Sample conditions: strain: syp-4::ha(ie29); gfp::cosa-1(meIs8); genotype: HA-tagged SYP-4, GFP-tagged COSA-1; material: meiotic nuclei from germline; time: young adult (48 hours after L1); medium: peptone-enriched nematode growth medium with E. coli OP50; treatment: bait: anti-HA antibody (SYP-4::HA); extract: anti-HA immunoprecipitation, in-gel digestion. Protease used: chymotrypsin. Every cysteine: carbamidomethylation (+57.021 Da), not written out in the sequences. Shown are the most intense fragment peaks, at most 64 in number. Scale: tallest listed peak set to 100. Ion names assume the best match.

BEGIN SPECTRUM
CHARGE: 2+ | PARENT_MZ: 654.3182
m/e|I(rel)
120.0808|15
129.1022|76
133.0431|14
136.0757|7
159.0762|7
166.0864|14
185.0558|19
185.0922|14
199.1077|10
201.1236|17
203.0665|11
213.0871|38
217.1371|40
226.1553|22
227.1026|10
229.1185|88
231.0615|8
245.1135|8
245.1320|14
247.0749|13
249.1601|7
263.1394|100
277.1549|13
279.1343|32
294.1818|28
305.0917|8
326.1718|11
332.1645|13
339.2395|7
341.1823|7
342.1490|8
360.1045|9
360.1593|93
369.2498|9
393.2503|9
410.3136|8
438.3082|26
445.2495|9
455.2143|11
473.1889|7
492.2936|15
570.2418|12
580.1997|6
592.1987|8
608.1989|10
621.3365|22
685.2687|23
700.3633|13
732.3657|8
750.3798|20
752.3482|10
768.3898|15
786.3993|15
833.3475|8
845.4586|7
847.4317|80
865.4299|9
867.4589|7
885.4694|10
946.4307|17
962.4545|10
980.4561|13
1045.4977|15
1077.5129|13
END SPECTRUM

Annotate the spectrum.
166.09 [y1], 263.14 [y2], 305.09 [b3], 608.20 [b6], 833.35 [b8], 946.43 [b9], 1045.50 [b10], 580.20 [a6], 120.08 [F immonium], 133.04 [C(cam) immonium]

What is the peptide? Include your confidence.
1) SGCSTDPKIVPF, probability 99%

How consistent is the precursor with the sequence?
The expected m/z is 654.3186, making the error -0.7 ppm.

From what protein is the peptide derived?
L-2-hydroxyglutarate dehydrogenase, mitochondrial (Y45G12B.3, Q9N4Z0), residues 240 to 251; the same sequence is also encoded elsewhere (other genes: 1).

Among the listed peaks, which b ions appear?
b3, b6, b8, b9 and b10.